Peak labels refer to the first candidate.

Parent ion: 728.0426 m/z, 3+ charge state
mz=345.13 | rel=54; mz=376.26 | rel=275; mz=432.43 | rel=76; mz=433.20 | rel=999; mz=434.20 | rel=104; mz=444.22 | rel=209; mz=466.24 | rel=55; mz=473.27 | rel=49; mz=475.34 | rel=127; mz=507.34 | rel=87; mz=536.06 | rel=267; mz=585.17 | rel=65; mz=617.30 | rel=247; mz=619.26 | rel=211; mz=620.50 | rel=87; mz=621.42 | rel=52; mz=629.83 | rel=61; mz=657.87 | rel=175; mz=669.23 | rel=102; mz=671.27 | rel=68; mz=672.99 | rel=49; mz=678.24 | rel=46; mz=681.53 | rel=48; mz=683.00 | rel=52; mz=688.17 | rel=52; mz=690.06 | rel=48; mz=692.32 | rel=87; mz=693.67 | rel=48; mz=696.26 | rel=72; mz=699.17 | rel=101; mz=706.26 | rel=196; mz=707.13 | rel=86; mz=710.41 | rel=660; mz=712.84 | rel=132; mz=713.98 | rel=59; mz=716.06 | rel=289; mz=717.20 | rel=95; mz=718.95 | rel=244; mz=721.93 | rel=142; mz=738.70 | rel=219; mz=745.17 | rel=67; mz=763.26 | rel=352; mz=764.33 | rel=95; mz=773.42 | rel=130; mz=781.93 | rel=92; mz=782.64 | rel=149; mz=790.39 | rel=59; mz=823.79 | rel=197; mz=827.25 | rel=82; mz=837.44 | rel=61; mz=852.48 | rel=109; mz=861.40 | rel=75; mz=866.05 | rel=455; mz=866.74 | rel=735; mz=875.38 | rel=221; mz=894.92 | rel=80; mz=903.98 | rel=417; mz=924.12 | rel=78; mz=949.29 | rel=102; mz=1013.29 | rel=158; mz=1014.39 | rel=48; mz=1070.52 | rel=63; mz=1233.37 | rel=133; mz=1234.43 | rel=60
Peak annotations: 376.26 is y1 +K(+229.16), 433.20 is y2 +G, 619.26 is y3 +W, 706.26 is y4 +S, 763.26 is y5 +G, 949.29 is y6 +W, 475.34 is y6²⁺, 585.17 is y8²⁺ +GY, 678.24 is y9²⁺ +W, 345.13 is b1 +(+229.16)-D, 444.22 is b2 +V, 669.23 is b4 +PQ, 827.25 is b6 +TG, 1013.29 is b7 +W, 507.34 is b7²⁺, 1070.52 is b8 +G, 536.06 is b8²⁺, 1233.37 is b9 +Y, 617.30 is b9²⁺, 710.41 is b10²⁺ +W, 738.70 is b11²⁺ +G, 782.64 is b12²⁺ +S, 875.38 is b13²⁺ +W, 903.98 is b14²⁺ +G, 773.42 is b12-H2O²⁺, 894.92 is b14-H2O²⁺, 721.93 is prec-H2O³⁺, 434.20 is y2 iso1, 707.13 is y4 iso1, 764.33 is y5 iso1, 1014.39 is b7 iso1, 1234.43 is b9 iso1
Likeliest peptide: (+229.16)-DVPQTGWGYWGSWGK(+229.16) (prob. 99%)
Modified residues: a TMT 6/10/11-plex tag on the N-terminus and a TMT 6/10/11-plex tag on K15
Monoisotopic mass: 2181.1049 Da
Share of listed intensity explained: 61%
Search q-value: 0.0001
Taxon: Mus musculus
Precursor neutral mass: 2181.106 Da
Stretches of unproven order: P3-Q4, T5-G6

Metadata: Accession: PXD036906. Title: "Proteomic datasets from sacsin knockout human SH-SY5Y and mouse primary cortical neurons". Species of origin: Mus musculus. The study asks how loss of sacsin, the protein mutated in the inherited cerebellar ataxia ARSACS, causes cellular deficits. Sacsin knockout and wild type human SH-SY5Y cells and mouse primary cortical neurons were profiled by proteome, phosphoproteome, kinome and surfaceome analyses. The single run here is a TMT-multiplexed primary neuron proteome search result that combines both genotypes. The protein sample was treated with trypsin for digestion. Precursors were fragmented using CID. Fragment masses are of low resolution, good to about 0.5 m/z.